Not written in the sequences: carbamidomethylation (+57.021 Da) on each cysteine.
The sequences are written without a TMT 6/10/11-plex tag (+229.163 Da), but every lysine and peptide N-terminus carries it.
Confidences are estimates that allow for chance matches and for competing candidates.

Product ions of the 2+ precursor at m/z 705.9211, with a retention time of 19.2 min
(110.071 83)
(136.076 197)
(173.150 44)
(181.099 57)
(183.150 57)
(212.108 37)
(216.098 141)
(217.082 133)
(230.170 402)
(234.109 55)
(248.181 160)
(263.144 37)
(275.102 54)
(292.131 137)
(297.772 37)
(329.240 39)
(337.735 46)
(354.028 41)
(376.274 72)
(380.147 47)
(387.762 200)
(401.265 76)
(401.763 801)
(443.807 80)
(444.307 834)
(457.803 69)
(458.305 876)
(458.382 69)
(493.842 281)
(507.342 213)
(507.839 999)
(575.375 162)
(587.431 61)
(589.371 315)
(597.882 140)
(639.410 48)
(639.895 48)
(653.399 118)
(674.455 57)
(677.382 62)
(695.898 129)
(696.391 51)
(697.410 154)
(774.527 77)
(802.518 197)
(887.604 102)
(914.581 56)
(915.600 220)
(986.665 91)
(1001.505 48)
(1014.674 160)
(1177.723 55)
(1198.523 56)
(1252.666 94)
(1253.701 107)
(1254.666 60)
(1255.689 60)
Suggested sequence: KSQLVYQS
Reliability: 99%
Next best: none found
Mass error: -0.5 ppm | Cleavages seen: 7 of 7 | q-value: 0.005 | Species: Homo sapiens | Observed mass: 1409.828 Da | Peptide ends: one end was not made by the enzyme | Order not shown by the fragments: none
Fragment matches: 234.11 = y(2) | 587.43 = b(1) | 674.46 = b(2) | 802.52 = b(3) | 915.60 = b(4) | 458.31 = b(4)^2 | 1014.67 = b(5) | 507.84 = b(5)^2 | 1177.72 = b(6) | 589.37 = b(6)^2 | 653.40 = b(7)^2 | 216.10 = y(2)-18 | 217.08 = y(2)-17 | 380.15 = y(3)-17 | 774.53 = a(3) | 887.60 = a(4) | 697.41 = precursor-17^2 | 292.13 = YQ internal | 136.08 = imm(Y) | 230.17 = intact tag

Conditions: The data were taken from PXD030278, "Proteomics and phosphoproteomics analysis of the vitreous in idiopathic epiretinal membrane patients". Biological source: Homo sapiens. Sample conditions: material: vitreous humor. Proteins were subjected to digestion with trypsin. Precursors were fragmented using HCD; instrument: Orbitrap Exploris 480.